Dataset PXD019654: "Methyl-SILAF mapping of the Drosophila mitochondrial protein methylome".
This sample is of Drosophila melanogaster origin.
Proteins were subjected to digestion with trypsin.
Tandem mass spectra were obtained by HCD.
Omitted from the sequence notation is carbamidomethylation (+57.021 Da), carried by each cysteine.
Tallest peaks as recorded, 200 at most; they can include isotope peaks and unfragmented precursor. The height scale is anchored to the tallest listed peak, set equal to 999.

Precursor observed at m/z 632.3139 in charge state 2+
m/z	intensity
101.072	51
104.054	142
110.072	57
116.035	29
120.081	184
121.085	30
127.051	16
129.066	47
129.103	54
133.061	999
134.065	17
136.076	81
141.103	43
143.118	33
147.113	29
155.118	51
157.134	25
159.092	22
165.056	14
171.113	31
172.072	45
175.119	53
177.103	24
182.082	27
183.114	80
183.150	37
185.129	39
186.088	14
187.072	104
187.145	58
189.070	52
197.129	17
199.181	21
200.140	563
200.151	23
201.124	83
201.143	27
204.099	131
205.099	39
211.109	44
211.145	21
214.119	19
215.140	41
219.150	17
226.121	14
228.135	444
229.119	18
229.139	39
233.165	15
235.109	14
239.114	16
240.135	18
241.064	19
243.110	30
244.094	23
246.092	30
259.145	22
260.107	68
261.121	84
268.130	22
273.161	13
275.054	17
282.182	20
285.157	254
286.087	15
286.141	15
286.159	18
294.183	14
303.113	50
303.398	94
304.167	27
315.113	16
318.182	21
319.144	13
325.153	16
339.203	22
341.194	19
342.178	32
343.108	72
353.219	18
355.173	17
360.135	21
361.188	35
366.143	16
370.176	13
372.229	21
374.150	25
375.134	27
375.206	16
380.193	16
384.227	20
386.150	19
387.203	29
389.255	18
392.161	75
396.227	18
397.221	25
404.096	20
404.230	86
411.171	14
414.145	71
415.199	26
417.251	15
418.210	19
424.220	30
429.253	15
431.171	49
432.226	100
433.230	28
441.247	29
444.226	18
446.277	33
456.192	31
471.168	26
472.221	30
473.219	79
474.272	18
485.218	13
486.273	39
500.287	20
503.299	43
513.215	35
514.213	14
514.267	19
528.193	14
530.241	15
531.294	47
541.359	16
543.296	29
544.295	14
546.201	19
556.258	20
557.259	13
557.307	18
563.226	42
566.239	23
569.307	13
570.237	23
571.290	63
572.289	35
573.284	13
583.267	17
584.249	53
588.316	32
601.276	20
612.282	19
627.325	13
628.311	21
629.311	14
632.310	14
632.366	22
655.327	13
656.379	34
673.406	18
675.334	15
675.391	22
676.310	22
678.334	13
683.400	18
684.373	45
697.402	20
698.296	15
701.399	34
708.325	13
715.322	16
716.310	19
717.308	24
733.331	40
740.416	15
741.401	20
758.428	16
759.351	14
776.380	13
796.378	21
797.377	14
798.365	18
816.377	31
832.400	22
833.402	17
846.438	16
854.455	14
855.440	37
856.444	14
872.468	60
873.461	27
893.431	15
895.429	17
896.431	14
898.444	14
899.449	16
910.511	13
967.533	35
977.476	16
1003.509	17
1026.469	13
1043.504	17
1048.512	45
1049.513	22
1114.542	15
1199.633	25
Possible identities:
* NIGFVGLGNMGAN (prob. 99%)
Mods: none
Elemental formula: C54H86N16O17S
Monoisotopic mass: 1262.6078 Da
Explained intensity: 60%
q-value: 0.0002
Observed mass: 1262.613 Da
Peptide ends: one end was not made by the enzyme
Interpreted peaks:
y1 133.061
a2 200.140
b2 228.135
b3 285.157
immonium F 120.081
immonium M 104.054
y2 204.099
y2-NH3 187.072
b4 432.226
a4 404.230
y3 261.121
y4 392.161
internal MGA 260.107
b6-NH3 571.290
b9 872.468
internal MG 189.070
internal GA-CO 101.072
internal GNM 303.113
internal GA 129.066
b5 531.294
b7-NH3 684.373
internal GN 172.072
b2-NH3 211.109
a5 503.299
y6 563.226
y8 733.331
b2 M+1 229.139
internal GF 205.099
b9-NH3 855.440
b6-NH3 M+1 572.289
internal GFVG 361.188
b7 701.399
internal IG-CO 143.118
internal GLGN 342.178
b6 588.316
internal IG 171.113
immonium F M+1 121.085
y3-H2O 243.110
internal NM 246.092
y1-NH3 116.035
b4 M+1 433.230
internal GFV 304.167
a2 M+1 201.143
y4-NH3 375.134
b4-NH3 415.199
y4-H2O 374.150
internal GF-CO 177.103
y3-NH3 244.094
b3-NH3 268.130
y9 832.400
y7 676.310
internal IGF 318.182
internal GNMG 360.135
b8-NH3 741.401
y8-NH3 716.310
y6-NH3 546.201
b5-NH3 514.267
a7 673.406
b3 M+1 286.159
y9 M+1 833.402
b11-NH3 1043.504
y1 M+1 134.065
b10 1003.509
b8 758.428
b8-H2O 740.416
internal IGFV 417.251
b12-NH3 1114.542
precursor++ 632.310
b9-H2O 854.455
y2-H2O 186.088
b9-NH3 M+1 856.444